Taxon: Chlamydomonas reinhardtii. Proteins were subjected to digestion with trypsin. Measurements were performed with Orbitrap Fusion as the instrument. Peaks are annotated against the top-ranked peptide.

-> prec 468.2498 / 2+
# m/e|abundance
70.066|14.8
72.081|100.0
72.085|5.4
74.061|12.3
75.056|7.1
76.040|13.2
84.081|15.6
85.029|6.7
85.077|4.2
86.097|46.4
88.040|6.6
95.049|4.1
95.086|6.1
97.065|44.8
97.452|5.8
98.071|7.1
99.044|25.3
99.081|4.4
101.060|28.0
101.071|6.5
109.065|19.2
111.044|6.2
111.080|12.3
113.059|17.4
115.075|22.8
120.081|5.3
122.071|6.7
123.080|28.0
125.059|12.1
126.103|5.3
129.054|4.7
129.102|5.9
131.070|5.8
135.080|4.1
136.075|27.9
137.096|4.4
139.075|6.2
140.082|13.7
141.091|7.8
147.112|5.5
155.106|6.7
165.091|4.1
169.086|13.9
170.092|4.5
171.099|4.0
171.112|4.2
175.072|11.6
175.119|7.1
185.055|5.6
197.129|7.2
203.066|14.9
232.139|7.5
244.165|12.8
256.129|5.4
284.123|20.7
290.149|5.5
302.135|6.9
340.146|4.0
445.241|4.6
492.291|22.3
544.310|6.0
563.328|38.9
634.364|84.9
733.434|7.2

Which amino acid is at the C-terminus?
It is arginine (R).

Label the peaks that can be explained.
175.12 y1, 232.14 y2, 492.29 y4, 563.33 y5, 634.36 y6, 733.43 y7, 203.07 b2, 302.14 b3, 185.06 b2-18, 284.12 b3-18, 88.04 a1, 175.07 a2, 171.11 VA internal, 290.15 AAF internal, 72.08 immonium V, 86.10 immonium L/I, 120.08 immonium F

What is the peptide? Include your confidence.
{"DSVAAFIGR": "99%"}

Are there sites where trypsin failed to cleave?
No missed sites.